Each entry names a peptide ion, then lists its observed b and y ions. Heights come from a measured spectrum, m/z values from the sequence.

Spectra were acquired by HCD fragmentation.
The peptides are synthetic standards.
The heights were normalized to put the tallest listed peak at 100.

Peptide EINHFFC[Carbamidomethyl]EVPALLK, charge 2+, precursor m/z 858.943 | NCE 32
147.113 50% (y1)
260.197 40% (y2)
357.177 9% (b3)
373.281 18% (y3)
494.236 28% (b4)
539.227 14% (b8++)
541.371 100% (y5)
588.761 8% (b9++)
640.439 13% (y6)
641.304 38% (b5)
680.858 23% (y11++)
729.348 12% (b12++)
769.482 10% (y7)
785.890 8% (b13++)
788.373 17% (b6)
929.512 20% (y8)
1076.581 42% (y9)
1077.446 42% (b8)
1176.514 93% (b9)
1223.649 31% (y10)
1344.604 22% (b11)

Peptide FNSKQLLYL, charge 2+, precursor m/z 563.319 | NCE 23
132.102 14% (y1)
262.119 12% (b2)
295.165 80% (y2)
349.151 2% (b3)
359.698 3% (b6++)
408.249 3% (y3)
416.240 13% (b7++)
477.246 1% (b4)
497.771 20% (b8++)
605.304 3% (b5)
718.388 18% (b6)
777.487 3% (y6)
831.472 100% (b7)
864.519 20% (y7)
978.562 5% (y8)
994.536 24% (b8)

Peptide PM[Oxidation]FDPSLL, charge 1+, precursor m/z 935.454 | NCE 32
245.095 55% (b2)
245.186 4% (y2)
332.218 3% (y3)
392.164 15% (b3)
429.271 32% (y4)
507.191 100% (b4)
544.298 4% (y5)
604.244 3% (b5)
691.276 6% (b6)
804.360 11% (b7)

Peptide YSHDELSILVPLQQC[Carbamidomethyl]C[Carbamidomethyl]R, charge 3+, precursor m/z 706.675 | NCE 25
175.119 1% (y1)
335.150 1% (y2)
376.152 1% (y5++)
473.219 9% (b8++)
481.221 95% (y7++)
495.180 4% (y3)
529.761 15% (b9++)
530.755 10% (y8++)
579.295 3% (b10++)
623.239 7% (y4)
632.231 2% (b5)
745.315 4% (b6)
751.297 12% (y5)
832.347 7% (b7)
864.381 5% (y6)
945.431 28% (b8)
961.434 100% (y7)
1058.515 32% (b9)
1060.503 8% (y8)
1157.584 17% (b10)

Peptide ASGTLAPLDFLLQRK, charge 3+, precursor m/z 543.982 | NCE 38
147.113 13% (y1)
159.076 43% (b2)
216.098 4% (b3)
272.682 3% (y4++)
303.214 10% (y2)
317.146 8% (b4)
329.224 4% (y5++)
402.758 7% (y6++)
430.230 3% (b5)
431.272 28% (y3)
460.272 4% (y7++)
516.814 12% (y8++)
544.357 97% (y4)
565.340 100% (y9++)
600.859 47% (y10++)
657.441 36% (y5)
736.435 3% (y13++)
804.509 60% (y6)
919.536 73% (y7)
1032.620 29% (y8)
1129.673 86% (y9)
1200.710 15% (y10)